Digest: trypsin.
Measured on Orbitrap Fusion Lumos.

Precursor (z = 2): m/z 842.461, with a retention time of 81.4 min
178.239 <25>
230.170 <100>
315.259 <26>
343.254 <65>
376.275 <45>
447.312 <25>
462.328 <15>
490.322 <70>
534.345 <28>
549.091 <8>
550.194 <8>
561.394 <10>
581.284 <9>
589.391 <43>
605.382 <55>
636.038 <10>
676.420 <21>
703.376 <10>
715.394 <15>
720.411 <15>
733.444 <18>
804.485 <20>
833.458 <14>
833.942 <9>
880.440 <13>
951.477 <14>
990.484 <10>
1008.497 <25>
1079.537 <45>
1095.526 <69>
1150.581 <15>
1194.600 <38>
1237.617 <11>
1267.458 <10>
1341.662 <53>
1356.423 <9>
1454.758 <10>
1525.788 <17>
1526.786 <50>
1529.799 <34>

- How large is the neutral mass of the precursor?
  Taking the proton mass 1.00728 off the m/z and then multiplying by 2 gives 1682.907 Da.

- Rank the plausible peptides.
  - (tmt)-LFVSGAC(cam)DASAK(tmt) - 0.99

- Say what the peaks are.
  whole tag (230.17) | b2 (490.32) | y9 (1095.53) | b1 (343.25) | y4 (605.38) | y11 (1341.66) | y1 (376.28) | b8 (1079.54) | b3 (589.39) | y10 (1194.60) | y3 (534.35) | a1 (315.26) | y8 (1008.50) | y2 (447.31) | b4 (676.42) | b6 (804.49) | b5 (733.44) | y5 (720.41) | b9 (1150.58) | a2 (462.33) | precursor-H2O++ (833.46) | y7 (951.48) | y6 (880.44) | b10 (1237.62) | y5-NH3 (703.38) | y8-H2O (990.48) | a3 (561.39) | precursor-NH3++ (833.94)

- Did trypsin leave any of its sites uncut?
  No.

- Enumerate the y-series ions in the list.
  y1, y2, y3, y4, y5, y6, y7, y8, y9, y10 and y11.

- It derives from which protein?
  G protein subunit beta 1 (GNB1, A0ABI8AFA2), residues 198 to 209.

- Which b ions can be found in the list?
  b1, b2, b3, b4, b5, b6, b8, b9 and b10.